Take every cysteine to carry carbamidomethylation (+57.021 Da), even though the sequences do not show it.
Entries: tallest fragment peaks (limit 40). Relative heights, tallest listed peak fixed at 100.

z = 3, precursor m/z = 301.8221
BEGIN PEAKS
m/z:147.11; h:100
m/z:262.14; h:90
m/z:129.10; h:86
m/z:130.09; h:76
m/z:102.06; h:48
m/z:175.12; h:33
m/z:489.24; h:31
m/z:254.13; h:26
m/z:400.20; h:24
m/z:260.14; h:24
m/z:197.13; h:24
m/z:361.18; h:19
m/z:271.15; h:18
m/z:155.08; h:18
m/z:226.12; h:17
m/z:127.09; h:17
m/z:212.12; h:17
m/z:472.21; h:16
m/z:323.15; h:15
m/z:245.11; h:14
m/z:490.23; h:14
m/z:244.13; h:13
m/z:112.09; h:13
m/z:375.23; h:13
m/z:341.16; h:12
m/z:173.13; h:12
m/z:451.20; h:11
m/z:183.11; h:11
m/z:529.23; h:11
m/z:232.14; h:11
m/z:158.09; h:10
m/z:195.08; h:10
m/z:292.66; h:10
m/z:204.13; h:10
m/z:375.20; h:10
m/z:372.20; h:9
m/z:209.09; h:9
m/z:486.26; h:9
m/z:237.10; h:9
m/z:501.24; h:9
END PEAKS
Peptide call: NREELDK
Conf.: firm
Modifications: none | Monoisotopic mass: 902.4458 Da | Mass error: -1.4 ppm | Explained intensity: 60% | Bonds covered: 5 of 6
Ion assignments:
mz,ion
102.06,imm E
112.09,imm R-NH3
129.10,y1-H2O
130.09,y1-NH3
147.11,y1
244.13,y2-H2O
245.11,y2-NH3
254.13,b2-NH3
262.14,y2
271.15,b2
372.20,a3
375.23,y3
400.20,b3
486.26,y4-H2O
501.24,a4
529.23,b4

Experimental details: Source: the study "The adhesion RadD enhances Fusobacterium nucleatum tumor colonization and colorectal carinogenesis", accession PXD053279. Biological source: Homo sapiens. Surface biotinylated F. nucleatum membrane proteins were bound to streptavidin agarose and incubated with HCT116 membrane proteins. Eluates were reduced, alkylated and trypsin digested, then analysed on a Q Exactive HF. Sample details: strain: HCT116 (prey membrane proteins); material: streptavidin pull-down eluate; genotype: radD deletion F. nucleatum bait; treatment: bait: biotinylated F. nucleatum membrane proteins. The protein sample was treated with trypsin for digestion. Mass spectrometer: Q Exactive HF. Fragmentation method: HCD.